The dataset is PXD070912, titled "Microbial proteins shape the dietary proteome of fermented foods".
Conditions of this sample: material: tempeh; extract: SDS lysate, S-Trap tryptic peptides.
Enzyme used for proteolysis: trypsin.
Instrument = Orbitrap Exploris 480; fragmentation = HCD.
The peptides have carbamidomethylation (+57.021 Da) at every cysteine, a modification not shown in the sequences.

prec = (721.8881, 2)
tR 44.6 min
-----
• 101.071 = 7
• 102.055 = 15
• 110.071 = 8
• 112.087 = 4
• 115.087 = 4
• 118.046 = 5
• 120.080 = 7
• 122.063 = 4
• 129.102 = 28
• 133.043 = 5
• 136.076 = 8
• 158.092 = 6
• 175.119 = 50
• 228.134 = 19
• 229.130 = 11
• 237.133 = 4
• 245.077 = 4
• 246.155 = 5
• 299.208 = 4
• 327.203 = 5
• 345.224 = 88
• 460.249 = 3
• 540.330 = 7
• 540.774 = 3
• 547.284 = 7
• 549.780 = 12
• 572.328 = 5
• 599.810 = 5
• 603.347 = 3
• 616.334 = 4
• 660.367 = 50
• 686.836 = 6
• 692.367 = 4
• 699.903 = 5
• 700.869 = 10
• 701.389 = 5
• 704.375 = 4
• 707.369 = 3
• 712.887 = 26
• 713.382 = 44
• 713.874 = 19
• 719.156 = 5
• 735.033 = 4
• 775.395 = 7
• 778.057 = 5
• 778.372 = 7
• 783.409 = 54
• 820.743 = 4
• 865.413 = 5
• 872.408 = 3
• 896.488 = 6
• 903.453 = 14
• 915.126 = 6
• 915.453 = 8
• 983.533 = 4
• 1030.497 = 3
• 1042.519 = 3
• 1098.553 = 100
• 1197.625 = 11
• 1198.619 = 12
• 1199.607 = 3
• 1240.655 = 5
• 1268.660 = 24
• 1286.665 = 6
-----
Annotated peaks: y1 = 175.119, y2 = 246.155, y3 = 345.224, y4 = 460.249, y5 = 547.284, y6 = 660.367, y7 = 775.395, y8 = 903.453, b3 = 228.134, b4 = 327.203, b6 = 540.330, b8 = 783.409, b9 = 896.488, b10 = 983.533, b11 = 1098.553, b11++ = 549.780, b12 = 1197.625, b13 = 1268.660, y1-NH3 = 158.092, y2-NH3 = 229.130, y9-NH3 = 1042.519, y11-NH3 = 1198.619, y11-NH3++ = 599.810, b11-H2O++ = 540.774, a2 = 101.071, a4 = 299.208, parent-H2O++ = 712.887, parent-NH3++ = 713.382, imm(R-NH3) = 112.087
First choice: AGVVGRQDISDVAR
Match confidence: 99%
Modified residues: none; Calculated monoisotopic mass: 1441.7637 Da; Error: -1.4 ppm; Backbone bonds with an ion: 10 of 13; Neutral mass: 1441.762 Da; Stretches of unproven order: A1-V3, G5-R6